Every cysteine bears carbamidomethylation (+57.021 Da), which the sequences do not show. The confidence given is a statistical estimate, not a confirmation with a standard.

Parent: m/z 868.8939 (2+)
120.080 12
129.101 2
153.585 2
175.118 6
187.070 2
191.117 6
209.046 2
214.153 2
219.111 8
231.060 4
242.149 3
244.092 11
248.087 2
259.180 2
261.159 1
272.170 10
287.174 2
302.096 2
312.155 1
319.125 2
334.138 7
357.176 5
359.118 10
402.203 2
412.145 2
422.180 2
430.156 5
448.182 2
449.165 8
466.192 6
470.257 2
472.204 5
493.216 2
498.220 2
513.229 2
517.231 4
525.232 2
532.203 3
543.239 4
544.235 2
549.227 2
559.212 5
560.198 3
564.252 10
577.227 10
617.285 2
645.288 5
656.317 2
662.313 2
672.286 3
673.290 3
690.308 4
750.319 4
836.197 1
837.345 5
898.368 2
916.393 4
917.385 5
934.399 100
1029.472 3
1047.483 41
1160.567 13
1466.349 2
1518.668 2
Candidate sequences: {"FADDQILPSGEAASCR": 0.99}
Chemical formula: C72H113N21O27S; Monoisotopic mass: 1735.7835 Da; Error: -5.9 ppm; Intensity explained: 80%; Bond coverage: 12 of 15; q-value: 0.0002; Protein: Putative Response regulator with HD domain (NITMOv2_1447, A0A0K2GAG8); Taxon: Nitrospira moscoviensis; Neutral mass: 1735.773 Da
Peaks accounted for:
120.080 immonium F
175.118 y1
187.070 internal AD
191.117 a2
214.153 internal QI-28
219.111 b2
231.060 internal DD
242.149 internal QI
244.092 internal DQ
302.096 internal ADD
334.138 b3
357.176 internal DQI
359.118 internal DDQ
422.180 y3
430.156 internal ADDQ
449.165 b4
470.257 internal DQIL
472.204 internal DDQI
493.216 y4
513.229 internal PSGEAA
549.227 a5
559.212 b5-18
560.198 b5-17
564.252 y5
577.227 b5
662.313 a6
690.308 b6
750.319 y7
837.345 y8
916.393 y9-18
934.399 y9
1029.472 y10-18
1047.483 y10
1160.567 y11
1518.668 y14

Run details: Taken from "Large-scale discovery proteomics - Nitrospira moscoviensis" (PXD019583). Source species: Nitrospira moscoviensis. Enzyme used for proteolysis: trypsin. The mass spectrometer used for acquisition was Q Exactive.